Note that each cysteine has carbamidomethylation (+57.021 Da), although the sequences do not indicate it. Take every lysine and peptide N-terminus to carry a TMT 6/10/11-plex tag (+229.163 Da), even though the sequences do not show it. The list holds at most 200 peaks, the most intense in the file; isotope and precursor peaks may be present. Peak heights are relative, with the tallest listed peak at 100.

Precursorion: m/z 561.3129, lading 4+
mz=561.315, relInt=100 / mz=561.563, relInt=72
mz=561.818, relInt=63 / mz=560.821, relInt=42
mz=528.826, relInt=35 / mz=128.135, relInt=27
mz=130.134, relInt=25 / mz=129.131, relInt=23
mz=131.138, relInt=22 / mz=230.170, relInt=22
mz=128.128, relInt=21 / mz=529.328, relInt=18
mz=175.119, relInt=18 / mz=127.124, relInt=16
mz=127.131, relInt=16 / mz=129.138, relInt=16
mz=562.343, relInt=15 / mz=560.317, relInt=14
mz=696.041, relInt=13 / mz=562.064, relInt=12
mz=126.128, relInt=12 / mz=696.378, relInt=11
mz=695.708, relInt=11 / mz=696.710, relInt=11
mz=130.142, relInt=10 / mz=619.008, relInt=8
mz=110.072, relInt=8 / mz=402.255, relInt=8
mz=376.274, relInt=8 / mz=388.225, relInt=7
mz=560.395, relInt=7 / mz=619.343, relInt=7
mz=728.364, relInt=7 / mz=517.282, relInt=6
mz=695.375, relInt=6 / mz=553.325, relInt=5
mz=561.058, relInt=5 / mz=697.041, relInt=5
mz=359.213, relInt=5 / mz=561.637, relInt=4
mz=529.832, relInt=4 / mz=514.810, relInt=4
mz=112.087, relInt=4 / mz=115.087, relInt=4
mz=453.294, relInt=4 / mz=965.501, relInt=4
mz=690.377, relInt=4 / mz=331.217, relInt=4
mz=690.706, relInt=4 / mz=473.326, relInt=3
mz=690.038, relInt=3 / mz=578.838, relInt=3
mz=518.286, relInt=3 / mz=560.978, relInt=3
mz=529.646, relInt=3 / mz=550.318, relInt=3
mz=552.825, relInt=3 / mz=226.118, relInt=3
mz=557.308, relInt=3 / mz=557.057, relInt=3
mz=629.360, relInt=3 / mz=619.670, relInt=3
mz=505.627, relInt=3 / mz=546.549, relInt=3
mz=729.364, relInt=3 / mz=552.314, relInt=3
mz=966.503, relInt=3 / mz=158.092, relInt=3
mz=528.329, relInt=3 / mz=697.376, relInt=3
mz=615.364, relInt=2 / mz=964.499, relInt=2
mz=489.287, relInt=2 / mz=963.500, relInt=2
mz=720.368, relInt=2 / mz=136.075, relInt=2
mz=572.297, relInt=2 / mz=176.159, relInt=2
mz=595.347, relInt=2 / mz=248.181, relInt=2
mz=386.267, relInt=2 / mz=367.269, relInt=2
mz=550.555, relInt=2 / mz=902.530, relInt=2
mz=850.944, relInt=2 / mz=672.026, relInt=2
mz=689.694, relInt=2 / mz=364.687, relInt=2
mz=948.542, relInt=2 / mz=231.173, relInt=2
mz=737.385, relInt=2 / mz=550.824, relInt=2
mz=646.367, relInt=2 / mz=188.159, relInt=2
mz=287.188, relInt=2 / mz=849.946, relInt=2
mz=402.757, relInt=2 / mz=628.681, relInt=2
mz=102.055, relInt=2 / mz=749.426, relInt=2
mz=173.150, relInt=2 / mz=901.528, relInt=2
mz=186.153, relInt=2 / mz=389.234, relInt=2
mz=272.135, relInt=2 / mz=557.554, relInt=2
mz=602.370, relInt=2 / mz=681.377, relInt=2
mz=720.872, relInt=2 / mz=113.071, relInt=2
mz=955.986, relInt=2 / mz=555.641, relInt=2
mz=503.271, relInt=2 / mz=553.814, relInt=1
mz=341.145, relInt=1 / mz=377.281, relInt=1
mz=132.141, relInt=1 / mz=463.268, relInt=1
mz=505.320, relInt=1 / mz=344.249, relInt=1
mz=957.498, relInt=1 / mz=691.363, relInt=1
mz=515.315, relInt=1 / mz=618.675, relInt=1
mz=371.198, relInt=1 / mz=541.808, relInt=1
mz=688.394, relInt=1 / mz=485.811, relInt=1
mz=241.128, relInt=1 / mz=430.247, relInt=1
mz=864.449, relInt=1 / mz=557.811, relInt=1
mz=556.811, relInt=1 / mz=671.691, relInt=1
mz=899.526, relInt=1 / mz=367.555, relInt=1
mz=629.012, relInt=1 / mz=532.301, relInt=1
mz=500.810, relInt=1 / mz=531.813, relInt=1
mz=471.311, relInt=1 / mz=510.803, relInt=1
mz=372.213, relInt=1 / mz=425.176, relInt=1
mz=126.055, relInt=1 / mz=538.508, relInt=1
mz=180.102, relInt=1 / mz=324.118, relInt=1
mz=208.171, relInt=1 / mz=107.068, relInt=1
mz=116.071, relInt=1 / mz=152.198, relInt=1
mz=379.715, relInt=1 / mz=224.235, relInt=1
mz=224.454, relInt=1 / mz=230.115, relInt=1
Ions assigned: [(102.055, "immonium E"), (112.087, "immonium R-NH3"), (126.128, "reporter"), (127.124, "reporter"), (127.131, "reporter"), (128.128, "reporter"), (128.135, "reporter"), (129.131, "reporter"), (129.138, "reporter"), (130.134, "reporter"), (130.142, "reporter"), (131.138, "reporter"), (132.141, "reporter 13C"), (158.092, "y1-NH3"), (175.119, "y1"), (230.115, "internal AGT"), (230.170, "cleaved tag"), (231.173, "cleaved tag 13C"), (272.135, "y2-NH3"), (331.217, "a1"), (341.145, "internal PQD"), (359.213, "b1"), (364.687, "y6++"), (371.198, "y3-NH3"), (388.225, "y3"), (402.255, "b3++"), (402.757, "b3++ 13C"), (505.627, "b10+++"), (514.810, "b5++"), (515.315, "b5++ 13C"), (541.808, "b6-NH3++"), (550.318, "b6++"), (550.824, "b6++ 13C"), (556.811, "prec-H2O++++"), (557.057, "prec-NH3++++"), (557.308, "prec-NH3++++ 13C"), (557.554, "prec-NH3++++ 13C2"), (561.315, "prec++++"), (561.563, "prec++++ 13C"), (561.818, "prec++++ 13C2"), (562.064, "prec++++ 13C3"), (572.297, "y10++"), (578.838, "b7++"), (619.008, "b13+++"), (619.343, "b13+++ 13C"), (628.681, "y15+++"), (629.012, "y15+++ 13C"), (629.360, "b8++"), (690.038, "b15+++"), (690.377, "b15+++ 13C"), (690.706, "b15+++ 13C2"), (720.368, "y13++"), (720.872, "y13++ 13C"), (728.364, "y6"), (729.364, "y6 13C"), (749.426, "b10-NH3++")]
Shortlist: {"ESKPQAGTTRPQDVNR": "high"}
PTMs: only the fixed ones
Molecular formula: C88[13C]8H162N28[15N]2O31
Share of listed intensity explained: 61%
Bonds covered: 9 of 15
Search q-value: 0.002
Protein: Insulin-like growth factor-binding protein 6 (IGFBP6, A0A8P0NSQ8)
Taxon: Canis lupus

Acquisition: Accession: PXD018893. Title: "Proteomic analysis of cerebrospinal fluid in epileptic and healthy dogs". Sampled organism(s): Canis lupus familiaris. CSF proteins (35 µg) reduced, alkylated, acetone-precipitated, trypsin-digested, TMT sixplex labelled with pooled internal standard; nanoLC on 50 cm PepMap C18, 120 min gradient, Q Exactive Plus positive mode DDA Top8 with HCD. The sample: material: cerebrospinal fluid. Enzyme used for proteolysis: trypsin. Run on Q Exactive Plus.